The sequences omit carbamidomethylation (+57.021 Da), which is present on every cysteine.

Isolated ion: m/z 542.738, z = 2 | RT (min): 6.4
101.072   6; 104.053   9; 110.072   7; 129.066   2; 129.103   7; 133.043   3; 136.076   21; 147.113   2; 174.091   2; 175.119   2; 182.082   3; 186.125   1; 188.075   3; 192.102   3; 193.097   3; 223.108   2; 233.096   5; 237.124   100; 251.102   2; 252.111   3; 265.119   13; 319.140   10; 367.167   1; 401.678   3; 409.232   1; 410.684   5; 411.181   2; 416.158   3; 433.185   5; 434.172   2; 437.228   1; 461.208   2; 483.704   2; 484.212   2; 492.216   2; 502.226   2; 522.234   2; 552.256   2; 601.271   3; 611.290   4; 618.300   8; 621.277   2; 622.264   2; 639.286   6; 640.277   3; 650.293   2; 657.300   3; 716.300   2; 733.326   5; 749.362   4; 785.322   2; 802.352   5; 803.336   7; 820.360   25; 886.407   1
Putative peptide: TYSDGKNHY
Confidence in the match: 99%
Mods: none
Molecular formula: C47H65N13O17
Calculated monoisotopic mass: 1083.4621 Da
Protein: Acrosin (ACR, P10323)
Position in protein: 399-407
Species: Homo sapiens
Order not shown by the fragments: G5-K6
Peaks accounted for: imm. H (110.072) | imm. Y (136.076) | y1 (182.082) | int GK (186.125) | int YS-CO (223.108) | a2 (237.124) | int YS (251.102) | int NH (252.111) | b2 (265.119) | y2 (319.140) | y6 2+ (367.167) | y7-H2O 2+ (401.678) | y7 2+ (410.684) | y3-NH3 (416.158) | y3 (433.185) | int GKNH (437.228) | y8-NH3 2+ (483.704) | y8 2+ (492.216) | y5-NH3 (601.271) | y5 (618.300) | y6-NH3 (716.300) | y6 (733.326) | y7-H2O (802.352) | y7-NH3 (803.336) | y7 (820.360)

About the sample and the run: Sample organism: Homo sapiens. The sample: material: ejaculated spermatozoa. Method used for fragmentation: HCD.